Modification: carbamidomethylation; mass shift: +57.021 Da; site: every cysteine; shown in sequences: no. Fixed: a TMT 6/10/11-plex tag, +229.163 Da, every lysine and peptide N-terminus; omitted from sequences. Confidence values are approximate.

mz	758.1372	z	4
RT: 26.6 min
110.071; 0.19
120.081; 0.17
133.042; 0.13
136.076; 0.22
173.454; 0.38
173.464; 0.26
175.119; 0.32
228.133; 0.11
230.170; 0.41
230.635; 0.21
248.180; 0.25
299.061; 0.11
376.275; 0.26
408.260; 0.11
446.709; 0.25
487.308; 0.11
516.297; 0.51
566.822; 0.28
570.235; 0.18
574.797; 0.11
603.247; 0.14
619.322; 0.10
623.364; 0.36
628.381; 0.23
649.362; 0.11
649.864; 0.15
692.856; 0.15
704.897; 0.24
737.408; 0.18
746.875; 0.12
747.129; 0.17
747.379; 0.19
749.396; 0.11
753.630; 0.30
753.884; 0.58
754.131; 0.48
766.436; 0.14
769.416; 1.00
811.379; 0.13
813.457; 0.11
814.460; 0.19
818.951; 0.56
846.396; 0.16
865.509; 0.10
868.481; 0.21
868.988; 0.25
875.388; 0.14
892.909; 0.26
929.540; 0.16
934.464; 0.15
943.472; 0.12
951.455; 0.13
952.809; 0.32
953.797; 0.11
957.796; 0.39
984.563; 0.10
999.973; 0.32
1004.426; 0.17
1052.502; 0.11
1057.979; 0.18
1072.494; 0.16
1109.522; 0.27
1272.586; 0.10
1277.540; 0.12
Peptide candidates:
- KNNTDTLYEVVCLESESERER [99%]
Mods: only the fixed ones
Calculated mass: 3028.5177 Da
Precursor error: +0.6 ppm
Explained intensity: 53%
Cleavages seen: 11 of 20
Source protein: Rab GTPase-activating protein 1 (RABGAP1, Q9Y3P9)
Position in protein: 465-485
Taxon: Homo sapiens
Measured neutral mass: 3028.520 Da
Peaks accounted for:
110.071; 0.19 [?]
120.081; 0.17 [?]
133.042; 0.13 [imm(C(cam))]
136.076; 0.22 [imm(Y)]
173.454; 0.38 [?]
173.464; 0.26 [?]
175.119; 0.32 [y1]
228.133; 0.11 [?]
230.170; 0.41 [cleaved tag]
230.635; 0.21 [y3(2+)]
248.180; 0.25 [?]
299.061; 0.11 [?]
376.275; 0.26 [?]
408.260; 0.11 [b3(2+)]
446.709; 0.25 [y7(2+)]
487.308; 0.11 [?]
516.297; 0.51 [b5(2+)]
566.822; 0.28 [b6(2+)]
570.235; 0.18 [?]
574.797; 0.11 [?]
603.247; 0.14 [?]
619.322; 0.10 [?]
623.364; 0.36 [b7(2+)]
628.381; 0.23 [?]
649.362; 0.11 [?]
649.864; 0.15 [?]
692.856; 0.15 [?]
704.897; 0.24 [b8(2+)]
737.408; 0.18 [?]
746.875; 0.12 [?]
747.129; 0.17 [?]
747.379; 0.19 [?]
749.396; 0.11 [?]
753.630; 0.30 [parent-H2O(4+)]
753.884; 0.58 [parent-NH3(4+)]
754.131; 0.48 [parent-NH3(4+) iso1]
766.436; 0.14 [?]
769.416; 1.00 [b9(2+)]
811.379; 0.13 [y13(2+)]
813.457; 0.11 [?]
814.460; 0.19 [?]
818.951; 0.56 [b10(2+)]
846.396; 0.16 [?]
865.509; 0.10 [?]
868.481; 0.21 [b11(2+)]
868.988; 0.25 [b11(2+) iso1]
875.388; 0.14 [y7-NH3]
892.909; 0.26 [y14(2+)]
929.540; 0.16 [?]
934.464; 0.15 [?]
943.472; 0.12 [?]
951.455; 0.13 [?]
952.809; 0.32 [?]
953.797; 0.11 [?]
957.796; 0.39 [?]
984.563; 0.10 [?]
999.973; 0.32 [y16(2+)]
1004.426; 0.17 [y8-NH3]
1052.502; 0.11 [?]
1057.979; 0.18 [?]
1072.494; 0.16 [?]
1109.522; 0.27 [?]
1272.586; 0.10 [?]
1277.540; 0.12 [y10-NH3]

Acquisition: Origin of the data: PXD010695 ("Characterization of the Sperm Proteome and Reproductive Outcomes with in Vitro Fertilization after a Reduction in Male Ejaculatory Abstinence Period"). Taxonomy: Homo sapiens. The sample: material: sperm from semen; clinical group: normal. The proteins underwent trypsin digestion. Fragmentation by HCD; spectra measured on Orbitrap Fusion.